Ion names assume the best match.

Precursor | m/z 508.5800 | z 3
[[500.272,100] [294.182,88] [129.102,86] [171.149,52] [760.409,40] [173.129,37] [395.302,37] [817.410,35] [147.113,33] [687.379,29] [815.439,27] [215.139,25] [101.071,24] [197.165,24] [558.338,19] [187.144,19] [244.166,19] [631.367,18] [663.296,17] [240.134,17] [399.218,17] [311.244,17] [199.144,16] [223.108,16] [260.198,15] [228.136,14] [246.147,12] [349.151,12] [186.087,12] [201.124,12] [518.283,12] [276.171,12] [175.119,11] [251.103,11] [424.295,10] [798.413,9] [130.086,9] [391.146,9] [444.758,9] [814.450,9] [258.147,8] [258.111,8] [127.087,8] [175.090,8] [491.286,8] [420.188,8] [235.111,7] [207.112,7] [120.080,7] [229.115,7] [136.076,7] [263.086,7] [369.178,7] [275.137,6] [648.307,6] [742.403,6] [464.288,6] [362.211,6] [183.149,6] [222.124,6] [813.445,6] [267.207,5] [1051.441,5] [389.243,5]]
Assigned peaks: {"y1": 147.11, "b2": 199.14, "b6": 663.30, "y1-H2O": 129.10, "y1-NH3": 130.09, "y2-NH3": 258.15, "a2": 171.15, "immonium Q": 101.07, "immonium Y": 136.08}
Sequence: VVDADYEVKDDQK
ID confidence: fairly high
Modified residues: none | Chemical formula: C65H102N16O26 | Calculated monoisotopic mass: 1522.7151 Da | Error: +2.0 ppm | Share of listed intensity explained: 22% | Observed mass: 1522.718 Da | Order taken from the database: D3-Y6, E7-Q12

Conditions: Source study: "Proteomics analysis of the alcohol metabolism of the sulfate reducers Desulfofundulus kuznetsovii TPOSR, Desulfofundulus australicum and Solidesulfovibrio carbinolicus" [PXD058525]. Conditions of this sample: organism: Desulfofundulus kuznetsovii; strain: TPOSR; material: cells; genotype: wild type; treatment: electron donor: lactate (control); dose: 20 mM; time: mid-exponential phase; setting: 55 °C. The proteins were cleaved with trypsin. MS instrument: Orbitrap Exploris 480 | fragmentation: HCD.